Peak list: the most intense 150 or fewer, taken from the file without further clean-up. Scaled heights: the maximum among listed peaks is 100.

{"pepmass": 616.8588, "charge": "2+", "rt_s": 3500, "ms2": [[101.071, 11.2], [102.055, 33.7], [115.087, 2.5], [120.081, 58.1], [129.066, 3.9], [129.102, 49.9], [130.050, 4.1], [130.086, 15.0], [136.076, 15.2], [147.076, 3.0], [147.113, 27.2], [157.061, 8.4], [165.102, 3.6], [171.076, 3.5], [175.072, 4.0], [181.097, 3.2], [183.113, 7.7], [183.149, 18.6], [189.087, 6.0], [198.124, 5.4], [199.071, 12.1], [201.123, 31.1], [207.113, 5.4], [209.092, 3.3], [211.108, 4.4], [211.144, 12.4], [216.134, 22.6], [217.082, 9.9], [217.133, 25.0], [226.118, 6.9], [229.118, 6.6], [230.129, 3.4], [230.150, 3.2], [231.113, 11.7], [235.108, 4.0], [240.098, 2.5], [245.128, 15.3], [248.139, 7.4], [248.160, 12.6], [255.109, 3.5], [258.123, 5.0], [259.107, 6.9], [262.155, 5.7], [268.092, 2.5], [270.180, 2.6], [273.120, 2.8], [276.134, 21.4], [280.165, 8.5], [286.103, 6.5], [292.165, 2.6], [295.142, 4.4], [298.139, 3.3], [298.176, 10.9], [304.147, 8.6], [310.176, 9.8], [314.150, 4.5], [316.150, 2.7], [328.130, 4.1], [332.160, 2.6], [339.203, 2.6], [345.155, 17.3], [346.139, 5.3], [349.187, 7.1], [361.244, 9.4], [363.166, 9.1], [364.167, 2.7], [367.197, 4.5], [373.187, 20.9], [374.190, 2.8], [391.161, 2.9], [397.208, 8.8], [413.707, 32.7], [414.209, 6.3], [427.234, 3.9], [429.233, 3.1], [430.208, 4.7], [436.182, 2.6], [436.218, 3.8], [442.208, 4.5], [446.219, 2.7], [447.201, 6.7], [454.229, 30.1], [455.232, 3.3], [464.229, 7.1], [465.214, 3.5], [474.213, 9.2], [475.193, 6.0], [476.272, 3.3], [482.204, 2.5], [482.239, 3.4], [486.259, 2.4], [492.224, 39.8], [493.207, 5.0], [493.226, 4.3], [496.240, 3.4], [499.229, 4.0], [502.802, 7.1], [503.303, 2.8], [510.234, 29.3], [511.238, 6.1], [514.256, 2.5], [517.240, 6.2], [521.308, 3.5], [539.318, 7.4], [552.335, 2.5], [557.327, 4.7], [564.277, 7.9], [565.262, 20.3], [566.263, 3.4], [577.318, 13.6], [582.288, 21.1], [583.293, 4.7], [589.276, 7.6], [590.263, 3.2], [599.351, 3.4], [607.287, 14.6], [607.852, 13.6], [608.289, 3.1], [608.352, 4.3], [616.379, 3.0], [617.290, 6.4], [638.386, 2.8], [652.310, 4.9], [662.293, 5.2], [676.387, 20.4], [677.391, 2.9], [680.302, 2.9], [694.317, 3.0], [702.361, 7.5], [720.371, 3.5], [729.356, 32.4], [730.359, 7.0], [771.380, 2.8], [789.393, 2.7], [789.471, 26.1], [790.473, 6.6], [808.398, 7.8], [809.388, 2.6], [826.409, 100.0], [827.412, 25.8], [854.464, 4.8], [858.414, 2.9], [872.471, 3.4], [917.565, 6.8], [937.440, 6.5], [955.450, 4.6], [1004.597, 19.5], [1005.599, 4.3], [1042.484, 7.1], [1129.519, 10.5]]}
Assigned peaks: 147.113 y_1 +K | 577.318 y_5 | 676.387 y_6 +V | 917.565 y_8 +LK | 1004.597 y_9 +S | 502.802 y_9²⁺ | 229.118 b_2 +DL | 316.150 b_3 +S | 429.233 b_4 +L | 557.327 b_5 +K | 129.102 y_1-H2O | 130.086 y_1-NH3 | 216.134 y_2-H2O | 211.108 b_2-H2O | 298.139 b_3-H2O | 539.318 b_5-H2O | 638.386 b_6-H2O | 201.123 a_2 | 607.852 p-H2O²⁺ | 102.055 imm(E) | 503.303 y_9²⁺ isotope | 608.352 p-H2O²⁺ isotope | 677.391 y_6 isotope | 1005.599 y_9 isotope
Peptide: DLSLKVETLSK 70%; DLSKLVETLSK 25%
Measured neutral mass: 1231.703 Da

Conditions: Enzyme used for proteolysis: trypsin. MS used: Q Exactive HF-X.